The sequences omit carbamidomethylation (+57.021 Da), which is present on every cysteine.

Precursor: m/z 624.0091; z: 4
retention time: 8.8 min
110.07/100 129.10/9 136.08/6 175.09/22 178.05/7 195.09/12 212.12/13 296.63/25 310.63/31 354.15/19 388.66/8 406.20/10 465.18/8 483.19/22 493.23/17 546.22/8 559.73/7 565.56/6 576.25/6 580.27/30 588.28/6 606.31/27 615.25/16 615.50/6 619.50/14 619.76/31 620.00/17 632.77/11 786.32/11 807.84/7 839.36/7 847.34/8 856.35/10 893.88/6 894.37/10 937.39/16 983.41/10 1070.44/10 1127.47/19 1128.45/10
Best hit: HGSGSGHSSSYGQHGSGSGW[Oxidation]SSSSGR 90%
Modifications: oxidation on W20
Chemical formula: C98H141N37O41
Calculated mass: 2492.0086 Da
Mass error: -0.5 ppm
Intensity explained: 68%
Bonds covered: 13 of 25
Source protein: Hornerin (HRNR, Q86YZ3)
Taxon: Homo sapiens
Order not fixed by the main ion series: H1-G2, S3-G6, S9-Q13, G17-S18, S23-R26
Annotation: immonium H 110.07, immonium Y 136.08, b2 195.09, b7++ 310.63, b8++ 354.15, b9-H2O++ 388.66, y4 406.20, b6-H2O 465.18, b6 483.19, y5 493.23, y6 580.27, b13++ 615.25, prec-H2O++++ 619.50, prec-NH3++++ 619.76, y13++ 632.77, y8 839.36, b19-H2O++ 847.34, b19++ 856.35, y18++ 893.88, y19++ 937.39, y10 983.41, y11 1070.44, y12 1127.47

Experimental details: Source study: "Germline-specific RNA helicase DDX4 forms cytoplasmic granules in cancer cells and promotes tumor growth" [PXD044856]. Sample organism: Homo sapiens. The sample: treatment: control IgG immunoprecipitation; extract: immunoprecipitate. Digestion enzyme: trypsin. Data were collected with HCD fragmentation on LTQ Orbitrap Elite.